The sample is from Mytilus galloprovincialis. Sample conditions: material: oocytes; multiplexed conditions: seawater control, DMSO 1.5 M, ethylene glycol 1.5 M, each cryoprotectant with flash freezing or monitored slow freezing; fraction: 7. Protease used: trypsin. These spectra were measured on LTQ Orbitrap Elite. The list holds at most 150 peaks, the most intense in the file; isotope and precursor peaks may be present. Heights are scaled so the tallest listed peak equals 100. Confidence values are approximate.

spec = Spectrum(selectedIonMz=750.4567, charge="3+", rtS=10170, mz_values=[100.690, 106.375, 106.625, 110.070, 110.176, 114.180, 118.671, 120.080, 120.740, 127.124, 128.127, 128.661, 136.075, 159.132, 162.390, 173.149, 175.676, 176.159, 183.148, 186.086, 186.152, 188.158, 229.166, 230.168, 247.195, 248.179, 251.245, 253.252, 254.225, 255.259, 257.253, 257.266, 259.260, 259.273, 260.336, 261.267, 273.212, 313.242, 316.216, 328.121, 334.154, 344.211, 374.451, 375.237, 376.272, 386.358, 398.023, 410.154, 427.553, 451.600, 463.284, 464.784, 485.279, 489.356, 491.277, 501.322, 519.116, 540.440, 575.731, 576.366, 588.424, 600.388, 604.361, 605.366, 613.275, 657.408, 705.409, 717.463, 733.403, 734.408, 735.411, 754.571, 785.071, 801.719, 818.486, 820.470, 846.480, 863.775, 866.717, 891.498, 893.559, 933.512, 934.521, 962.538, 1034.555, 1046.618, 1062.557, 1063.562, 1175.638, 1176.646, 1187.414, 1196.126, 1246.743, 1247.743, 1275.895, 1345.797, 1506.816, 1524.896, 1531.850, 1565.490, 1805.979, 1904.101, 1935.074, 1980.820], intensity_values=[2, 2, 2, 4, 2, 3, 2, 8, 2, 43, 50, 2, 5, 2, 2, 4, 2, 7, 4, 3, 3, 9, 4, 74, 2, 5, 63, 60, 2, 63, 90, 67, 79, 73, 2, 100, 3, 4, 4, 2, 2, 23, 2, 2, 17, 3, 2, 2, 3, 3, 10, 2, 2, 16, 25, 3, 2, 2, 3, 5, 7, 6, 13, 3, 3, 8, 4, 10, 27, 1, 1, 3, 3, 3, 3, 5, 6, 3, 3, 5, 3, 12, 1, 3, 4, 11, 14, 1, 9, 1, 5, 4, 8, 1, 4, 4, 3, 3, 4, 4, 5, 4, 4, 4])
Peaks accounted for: 376.272 is y1+ | 489.356 is y2+ | 588.424 is y3+ | 717.463 is y4+ | 344.211 is b1+ | 491.277 is b2+ | 604.361 is b3+ | 733.403 is b4+ | 846.480 is b5+ | 933.512 is b6+ | 1062.557 is b7+ | 1175.638 is b8+ | 316.216 is a1+ | 463.284 is a2+ | 576.366 is a3+ | 705.409 is a4+ | 818.486 is a5+ | 1034.555 is a7+ | 120.080 is immonium F | 230.168 is whole tag | 127.124 is reporter ion | 128.127 is reporter ion | 605.366 is b3+ 13C | 734.408 is b4+ 13C | 735.411 is b4+ 13C2 | 934.521 is b6+ 13C | 1063.562 is b7+ 13C | 1176.646 is b8+ 13C
Assignment: [TMT6plex]-NFLELSELK[TMT6plex]EVLK[TMT6plex]
Estimated confidence: near certain, 99%
PTMs: a TMT 6/10/11-plex tag on the N-terminus, a TMT 6/10/11-plex tag on K9 and a TMT 6/10/11-plex tag on K13
Mass error: -7.5 ppm
Cleavages seen: 12 of 12
Source protein: V-type proton ATPase subunit a (MGAL_10B027985, A0A8B6DAR5)
Location: 122-134
Taxon: Mytilus galloprovincialis
Precursor neutral mass: 2248.348 Da